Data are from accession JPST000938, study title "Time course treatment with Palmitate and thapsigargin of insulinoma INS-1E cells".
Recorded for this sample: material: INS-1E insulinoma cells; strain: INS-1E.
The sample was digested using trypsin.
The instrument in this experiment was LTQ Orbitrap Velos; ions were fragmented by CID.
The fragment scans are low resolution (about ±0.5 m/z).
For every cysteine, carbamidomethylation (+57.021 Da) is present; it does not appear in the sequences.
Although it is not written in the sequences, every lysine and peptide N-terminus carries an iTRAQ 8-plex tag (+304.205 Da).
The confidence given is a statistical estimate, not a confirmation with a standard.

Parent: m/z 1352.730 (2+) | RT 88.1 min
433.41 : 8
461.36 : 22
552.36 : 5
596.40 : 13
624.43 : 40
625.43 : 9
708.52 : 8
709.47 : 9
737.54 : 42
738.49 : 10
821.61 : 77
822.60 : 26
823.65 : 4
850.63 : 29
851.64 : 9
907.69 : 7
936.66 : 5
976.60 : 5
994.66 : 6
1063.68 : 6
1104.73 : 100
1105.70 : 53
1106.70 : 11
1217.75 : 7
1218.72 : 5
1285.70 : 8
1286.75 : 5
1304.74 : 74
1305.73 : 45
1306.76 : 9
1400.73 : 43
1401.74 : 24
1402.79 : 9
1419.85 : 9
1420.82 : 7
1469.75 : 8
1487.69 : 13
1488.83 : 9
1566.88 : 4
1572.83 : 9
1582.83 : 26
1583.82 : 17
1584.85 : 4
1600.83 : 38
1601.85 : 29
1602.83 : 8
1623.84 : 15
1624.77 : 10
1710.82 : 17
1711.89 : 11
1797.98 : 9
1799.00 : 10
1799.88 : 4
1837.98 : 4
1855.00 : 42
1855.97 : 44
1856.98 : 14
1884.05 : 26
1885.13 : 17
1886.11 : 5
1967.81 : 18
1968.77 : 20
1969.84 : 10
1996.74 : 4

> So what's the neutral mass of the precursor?
Neutral mass = 2 × (m/z − 1.00728) = 2703.445 Da.

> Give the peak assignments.
- y4, 552.36
- y6 +GV, 708.52
- y7 +L, 821.61
- y8 +D, 936.66
- y10 +PA, 1104.73
- y11 +I, 1217.75
- y12 +S, 1304.74
- y13 +D, 1419.85
- y14 +F, 1566.88
- y15 +G, 1623.84
- y16 +S, 1710.82
- y17 +S, 1797.98
- y18 +G, 1855.00
- b2 +GV, 461.36
- b3 +Y, 624.43
- b4 +I, 737.54
- b5 +I, 850.63
- b6 +G, 907.69
- b7 +S, 994.66
- b10 +SGF, 1285.70
- b11 +D, 1400.73
- b12 +S, 1487.69
- b13 +I, 1600.83
- b16 +PAD, 1884.05
- y18-NH3, 1837.98
- b7-H2O, 976.60
- b8-H2O, 1063.68
- b12-H2O, 1469.75
- b13-H2O, 1582.83
- a2, 433.41
- a3, 596.40
- a4, 709.47
- b3 isotope, 625.43
- b4 isotope, 738.49
- b5 isotope, 851.64
- y10 isotope, 1105.70
- y11 isotope, 1218.72
- y12 isotope, 1305.73
- y13 isotope, 1420.82
- b12 isotope, 1488.83
- b13-H2O isotope, 1583.82
- b13 isotope, 1601.85
- y15 isotope, 1624.77
- y16 isotope, 1711.89
- y17 isotope, 1799.00
- y18 isotope, 1855.97
- b16 isotope, 1885.13

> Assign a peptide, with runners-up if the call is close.
1. GVYIIGSSGFDSIPADLGVLYTR (99%)

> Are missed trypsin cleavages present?
There are none.

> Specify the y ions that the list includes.
y4, y6, y7, y8, y10, y11, y12, y13, y14, y15, y16, y17 and y18.

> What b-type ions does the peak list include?
b2, b3, b4, b5, b6, b7, b10, b11, b12, b13 and b16.

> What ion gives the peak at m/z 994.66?
mz=994.66; ion=b7; description=the first 7 residues (GVYIIGS), charge 1+